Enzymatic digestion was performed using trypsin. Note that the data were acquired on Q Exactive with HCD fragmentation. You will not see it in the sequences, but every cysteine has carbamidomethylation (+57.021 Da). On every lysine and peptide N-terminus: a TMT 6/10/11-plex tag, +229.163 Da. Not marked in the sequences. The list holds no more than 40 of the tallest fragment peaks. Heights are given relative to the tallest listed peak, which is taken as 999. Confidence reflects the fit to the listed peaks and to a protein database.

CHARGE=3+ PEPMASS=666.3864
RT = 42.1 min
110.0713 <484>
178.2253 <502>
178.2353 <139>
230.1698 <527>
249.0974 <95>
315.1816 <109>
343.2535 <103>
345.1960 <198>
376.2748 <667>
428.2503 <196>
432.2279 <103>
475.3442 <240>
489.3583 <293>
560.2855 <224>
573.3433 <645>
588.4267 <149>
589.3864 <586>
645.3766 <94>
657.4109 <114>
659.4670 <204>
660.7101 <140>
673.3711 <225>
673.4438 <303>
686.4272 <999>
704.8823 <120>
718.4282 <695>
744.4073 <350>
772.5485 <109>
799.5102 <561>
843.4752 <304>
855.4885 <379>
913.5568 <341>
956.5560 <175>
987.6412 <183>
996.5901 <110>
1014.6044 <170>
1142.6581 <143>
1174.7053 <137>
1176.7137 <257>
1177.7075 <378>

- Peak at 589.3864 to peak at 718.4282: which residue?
  The difference is 129.0418, which corresponds to glutamate (E), residue mass 129.0426.

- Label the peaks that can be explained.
  m/z 376.27: y1
m/z 475.34: y2
m/z 589.39: y3
m/z 718.43: y4
m/z 855.49: y5
m/z 428.25: y5++
m/z 343.25: b1
m/z 573.34: b3
m/z 686.43: b4
m/z 799.51: b5
m/z 913.56: b6
m/z 1014.60: b7
m/z 1142.66: b8
m/z 704.88: b10++
m/z 996.59: b7-H2O
m/z 660.71: prec-NH3+++
m/z 110.07: imm H
m/z 230.17: cleaved tag

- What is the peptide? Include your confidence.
  LTEIINTQHENVK
Certainty: 99%

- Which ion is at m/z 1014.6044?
  The signal at m/z 1014.6044 is annotated b7: the first 7 residues (LTEIINT), charge 1+.

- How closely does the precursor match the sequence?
  The deviation from the calculated m/z of 666.3859 is +0.7 ppm.